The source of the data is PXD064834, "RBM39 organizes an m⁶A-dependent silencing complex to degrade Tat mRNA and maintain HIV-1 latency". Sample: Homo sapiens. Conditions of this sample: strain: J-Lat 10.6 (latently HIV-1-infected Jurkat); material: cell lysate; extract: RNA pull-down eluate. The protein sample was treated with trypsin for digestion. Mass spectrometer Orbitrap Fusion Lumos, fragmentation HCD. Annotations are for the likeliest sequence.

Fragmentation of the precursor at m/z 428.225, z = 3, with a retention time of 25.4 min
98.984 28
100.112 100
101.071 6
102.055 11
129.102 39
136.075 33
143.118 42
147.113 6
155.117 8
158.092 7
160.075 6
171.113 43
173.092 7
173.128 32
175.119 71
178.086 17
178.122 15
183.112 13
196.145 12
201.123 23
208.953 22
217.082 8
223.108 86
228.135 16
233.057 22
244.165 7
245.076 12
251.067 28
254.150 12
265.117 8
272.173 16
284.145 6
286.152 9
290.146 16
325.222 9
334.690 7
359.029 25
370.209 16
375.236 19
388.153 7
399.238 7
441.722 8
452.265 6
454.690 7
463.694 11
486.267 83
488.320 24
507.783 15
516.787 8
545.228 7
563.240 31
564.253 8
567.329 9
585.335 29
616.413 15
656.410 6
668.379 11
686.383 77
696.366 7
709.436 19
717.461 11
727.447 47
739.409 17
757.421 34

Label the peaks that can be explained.
y1 = 175.119 | y3 = 375.236 | y4 = 488.320 | y5 = 616.413 | y6 = 717.461 | y8²⁺ = 452.265 | y9²⁺ = 516.787 | y1-NH3 = 158.092 | y9-H2O²⁺ = 507.783 | a2 = 223.108 | imm(E) = 102.055 | imm(Y) = 136.075

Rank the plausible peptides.
SYEDATKITVR (0.99)

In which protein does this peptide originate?
Replication protein A 70 kDa DNA-binding subunit (RPA1, P27694), residues 325 to 335.

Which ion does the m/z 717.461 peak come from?
The ion y6 accounts for m/z 717.461: the last 6 residues (TKITVR), charge 1+.